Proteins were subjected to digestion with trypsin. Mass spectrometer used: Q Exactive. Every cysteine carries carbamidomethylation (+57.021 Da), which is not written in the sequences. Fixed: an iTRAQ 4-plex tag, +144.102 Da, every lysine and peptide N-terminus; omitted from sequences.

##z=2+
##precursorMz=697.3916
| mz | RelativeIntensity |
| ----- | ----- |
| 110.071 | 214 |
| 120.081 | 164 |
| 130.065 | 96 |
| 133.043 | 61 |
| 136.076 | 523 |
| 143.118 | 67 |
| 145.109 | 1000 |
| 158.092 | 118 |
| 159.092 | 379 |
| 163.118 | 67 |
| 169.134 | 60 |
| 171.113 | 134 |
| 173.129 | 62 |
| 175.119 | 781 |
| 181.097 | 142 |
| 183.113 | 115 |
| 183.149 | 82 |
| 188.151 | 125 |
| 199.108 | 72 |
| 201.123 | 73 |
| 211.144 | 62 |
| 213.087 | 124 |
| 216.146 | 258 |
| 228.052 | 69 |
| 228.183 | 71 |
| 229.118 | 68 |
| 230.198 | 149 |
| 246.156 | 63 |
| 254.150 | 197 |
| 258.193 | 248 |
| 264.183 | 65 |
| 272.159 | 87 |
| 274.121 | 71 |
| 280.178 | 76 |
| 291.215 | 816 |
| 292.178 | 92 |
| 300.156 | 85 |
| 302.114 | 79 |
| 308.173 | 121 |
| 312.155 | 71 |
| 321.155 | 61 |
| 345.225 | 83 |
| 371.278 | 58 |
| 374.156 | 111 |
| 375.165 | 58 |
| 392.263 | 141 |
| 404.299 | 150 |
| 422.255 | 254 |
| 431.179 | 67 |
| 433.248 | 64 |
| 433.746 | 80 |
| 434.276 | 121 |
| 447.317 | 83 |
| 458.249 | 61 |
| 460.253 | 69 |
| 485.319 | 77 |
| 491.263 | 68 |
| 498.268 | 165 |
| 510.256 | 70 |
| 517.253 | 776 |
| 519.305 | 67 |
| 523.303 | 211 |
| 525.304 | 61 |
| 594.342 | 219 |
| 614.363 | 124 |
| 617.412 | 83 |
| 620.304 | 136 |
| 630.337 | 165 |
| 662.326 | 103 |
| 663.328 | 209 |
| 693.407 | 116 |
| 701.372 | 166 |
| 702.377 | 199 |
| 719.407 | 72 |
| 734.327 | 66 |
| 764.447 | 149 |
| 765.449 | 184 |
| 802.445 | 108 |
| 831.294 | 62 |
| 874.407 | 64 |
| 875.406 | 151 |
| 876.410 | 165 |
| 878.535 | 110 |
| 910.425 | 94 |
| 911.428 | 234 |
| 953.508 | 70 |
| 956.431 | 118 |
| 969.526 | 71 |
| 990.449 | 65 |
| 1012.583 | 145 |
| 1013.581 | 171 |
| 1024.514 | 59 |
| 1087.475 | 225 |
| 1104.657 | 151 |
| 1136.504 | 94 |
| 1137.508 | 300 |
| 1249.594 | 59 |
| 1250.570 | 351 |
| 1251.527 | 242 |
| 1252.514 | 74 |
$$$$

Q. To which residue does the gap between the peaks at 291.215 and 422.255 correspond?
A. Subtraction gives 131.040, which matches the residue mass of methionine (M) (131.040).

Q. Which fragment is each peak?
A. 291.215 (y1 +K); 422.255 (y2 +M); 523.303 (y3 +T); 594.342 (y4 +A); 693.407 (y5 +V); 764.447 (y6 +A); 216.146 (b1 +A); 517.253 (b3 +WD); 630.337 (b4 +I); 701.372 (b5 +A); 188.151 (a1); 254.150 (internal VAT-H2O); 272.159 (internal VAT); 300.156 (internal DIA); 159.092 (W immonium); 145.109 (cleaved tag)

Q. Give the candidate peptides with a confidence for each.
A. AWDIAVATMK (prob. 0.99)

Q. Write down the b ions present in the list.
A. b1, b3, b4 and b5.

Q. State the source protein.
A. Peptidyl-prolyl cis-trans isomerase FKBP4 (Fkbp4, P30416), residues 89 to 98.

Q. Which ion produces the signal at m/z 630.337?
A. The ion b4 gives the peak at m/z 630.337; it corresponds to the first 4 residues (AWDI), charge 1+.